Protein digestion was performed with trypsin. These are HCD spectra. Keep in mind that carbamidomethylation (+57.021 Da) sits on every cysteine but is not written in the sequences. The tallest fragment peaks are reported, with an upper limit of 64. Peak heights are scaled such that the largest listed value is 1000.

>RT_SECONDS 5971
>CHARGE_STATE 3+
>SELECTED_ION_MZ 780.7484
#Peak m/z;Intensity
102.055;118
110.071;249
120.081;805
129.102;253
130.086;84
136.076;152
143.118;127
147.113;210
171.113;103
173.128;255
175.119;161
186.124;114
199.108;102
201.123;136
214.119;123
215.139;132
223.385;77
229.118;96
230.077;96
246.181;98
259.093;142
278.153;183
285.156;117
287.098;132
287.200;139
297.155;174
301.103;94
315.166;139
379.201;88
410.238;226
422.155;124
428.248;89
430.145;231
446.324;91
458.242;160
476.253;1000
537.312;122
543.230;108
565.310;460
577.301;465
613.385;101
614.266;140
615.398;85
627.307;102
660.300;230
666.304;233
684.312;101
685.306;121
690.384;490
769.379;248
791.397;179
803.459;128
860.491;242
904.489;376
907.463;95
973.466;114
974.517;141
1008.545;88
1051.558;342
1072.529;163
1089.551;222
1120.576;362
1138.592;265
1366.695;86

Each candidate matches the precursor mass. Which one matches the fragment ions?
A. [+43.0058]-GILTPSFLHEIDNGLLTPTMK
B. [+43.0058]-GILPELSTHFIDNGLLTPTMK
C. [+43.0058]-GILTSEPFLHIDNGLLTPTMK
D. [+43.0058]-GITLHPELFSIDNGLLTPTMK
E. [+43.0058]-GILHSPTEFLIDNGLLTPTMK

D. The matched b and y ions number 15 for A, 14 for B, 15 for C, 19 for D and 14 for E.

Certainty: 99%
Fragment ions:
102.055 Imm-E
110.071 Imm-H
120.081 Imm-F
129.102 y1-H2O
130.086 y1-NH3
143.118 internal GL-CO
147.113 y1
171.113 internal GL
173.128 internal SI-CO
186.124 a2
199.108 internal TP
201.123 internal SI
214.119 b2
215.139 internal IT
229.118 internal ID
230.077 internal DN
278.153 y2
285.156 internal NGL
287.098 internal DNG
297.155 b3-H2O
315.166 b3
379.201 y3
410.238 b4-H2O
428.248 b4
458.242 y4-H2O
476.253 y4
537.312 a5
565.310 b5
577.301 y5
690.384 y6
769.379 b14++
791.397 b7
803.459 y7
860.491 y8
904.489 b8
1051.558 b9
1072.529 y10-NH3
1089.551 y10
1120.576 b10-H2O
1138.592 b10
1366.695 b12